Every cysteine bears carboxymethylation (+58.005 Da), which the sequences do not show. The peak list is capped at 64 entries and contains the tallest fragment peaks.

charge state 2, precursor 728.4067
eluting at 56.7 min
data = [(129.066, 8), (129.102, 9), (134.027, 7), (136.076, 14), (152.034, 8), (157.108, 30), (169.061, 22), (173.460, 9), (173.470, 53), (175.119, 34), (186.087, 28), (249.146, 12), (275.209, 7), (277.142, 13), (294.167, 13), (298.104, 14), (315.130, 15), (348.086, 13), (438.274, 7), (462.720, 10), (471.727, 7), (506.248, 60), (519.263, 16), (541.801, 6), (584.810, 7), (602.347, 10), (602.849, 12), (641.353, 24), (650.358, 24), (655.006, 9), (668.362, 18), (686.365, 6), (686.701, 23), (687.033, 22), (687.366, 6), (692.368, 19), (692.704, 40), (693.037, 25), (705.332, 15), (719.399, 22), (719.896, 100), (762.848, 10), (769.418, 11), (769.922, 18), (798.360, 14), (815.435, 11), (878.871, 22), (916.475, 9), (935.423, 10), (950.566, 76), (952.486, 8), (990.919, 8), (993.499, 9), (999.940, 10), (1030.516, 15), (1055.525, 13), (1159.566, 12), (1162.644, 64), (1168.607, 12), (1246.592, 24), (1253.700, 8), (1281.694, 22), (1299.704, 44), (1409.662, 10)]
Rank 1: RHPDYSVSLLLR
Assignment confidence: almost certain
Mods: none | Molecular formula: C65H106N20O18 | Precursor mass error: -0.4 ppm | Matched intensity: 50% | Bonds covered: 7 of 11
Fragment ions: {"imm Y": 136.076, "y1-H2O+": 157.108, "y1+": 175.119, "b2-NH3+": 277.142, "b2+": 294.167, "b8-H2O++": 462.720, "b8++": 471.727, "b4+": 506.248, "b9-H2O++": 519.263, "b10++": 584.810, "b11++": 641.353, "y11++": 650.358, "precursor-H2O++": 719.399, "precursor-NH3++": 719.896, "y8+": 950.566, "b9+": 1055.525, "y10+": 1162.644, "b10+": 1168.607, "a11+": 1253.700, "b11+": 1281.694, "y11+": 1299.704}

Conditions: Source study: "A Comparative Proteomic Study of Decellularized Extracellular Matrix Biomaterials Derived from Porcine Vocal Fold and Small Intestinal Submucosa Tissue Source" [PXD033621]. Sample: Sus scrofa. The study compares the proteomes of decellularized extracellular matrix (dECM) biomaterials from two porcine tissue sources. Native vocal fold tissue, vocal fold dECM, and a commercial small intestinal submucosa dECM were each analysed in six runs. Conditions of this sample: material: vocal fold; treatment: native (not decellularized). Proteins were subjected to digestion with trypsin. Source instrument: Orbitrap Fusion.